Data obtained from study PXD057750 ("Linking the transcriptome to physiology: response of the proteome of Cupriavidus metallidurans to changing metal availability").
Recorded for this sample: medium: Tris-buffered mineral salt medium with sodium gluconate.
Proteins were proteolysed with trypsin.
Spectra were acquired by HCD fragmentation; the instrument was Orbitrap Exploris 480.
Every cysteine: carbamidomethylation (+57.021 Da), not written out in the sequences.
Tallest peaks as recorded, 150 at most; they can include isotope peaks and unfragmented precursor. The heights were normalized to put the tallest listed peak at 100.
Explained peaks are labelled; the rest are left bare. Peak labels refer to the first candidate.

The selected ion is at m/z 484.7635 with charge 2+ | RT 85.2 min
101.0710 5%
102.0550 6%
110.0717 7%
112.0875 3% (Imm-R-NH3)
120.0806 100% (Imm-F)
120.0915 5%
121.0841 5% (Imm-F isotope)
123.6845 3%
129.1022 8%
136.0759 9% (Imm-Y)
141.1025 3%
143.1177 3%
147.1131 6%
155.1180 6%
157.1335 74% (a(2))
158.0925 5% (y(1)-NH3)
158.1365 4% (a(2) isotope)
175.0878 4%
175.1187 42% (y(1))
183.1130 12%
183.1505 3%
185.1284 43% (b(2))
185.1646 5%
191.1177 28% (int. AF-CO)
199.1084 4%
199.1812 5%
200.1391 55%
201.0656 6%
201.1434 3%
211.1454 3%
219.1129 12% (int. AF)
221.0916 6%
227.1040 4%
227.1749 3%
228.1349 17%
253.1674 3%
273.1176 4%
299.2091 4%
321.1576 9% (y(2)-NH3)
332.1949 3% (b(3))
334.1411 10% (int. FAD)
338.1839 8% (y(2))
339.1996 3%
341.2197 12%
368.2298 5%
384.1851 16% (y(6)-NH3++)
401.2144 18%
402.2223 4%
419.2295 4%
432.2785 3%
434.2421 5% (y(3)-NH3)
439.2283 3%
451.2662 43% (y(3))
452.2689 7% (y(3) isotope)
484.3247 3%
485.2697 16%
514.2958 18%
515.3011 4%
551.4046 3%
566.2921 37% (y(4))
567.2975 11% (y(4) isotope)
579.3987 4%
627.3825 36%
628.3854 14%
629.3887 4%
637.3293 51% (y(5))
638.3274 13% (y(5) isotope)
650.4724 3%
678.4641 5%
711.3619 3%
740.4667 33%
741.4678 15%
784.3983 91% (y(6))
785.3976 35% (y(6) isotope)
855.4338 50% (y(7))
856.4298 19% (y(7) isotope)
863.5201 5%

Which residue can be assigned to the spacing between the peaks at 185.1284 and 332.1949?
The distance between the peaks is 147.0665, which fits the residue mass of phenylalanine (F), 147.0684.

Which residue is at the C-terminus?
Residue: arginine (R).

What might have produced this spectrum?
LAFADLYR - near certain, 99%

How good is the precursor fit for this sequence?
The calculated m/z comes out at 484.7636, for an error of -0.3 ppm.

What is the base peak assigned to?
m/z: 120.0806 | Ion: Imm-F | Description: the immonium ion of phenylalanine

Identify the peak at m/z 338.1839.
What appears at m/z 338.1839 is y(2), namely the last 2 residues (YR), charge 1+.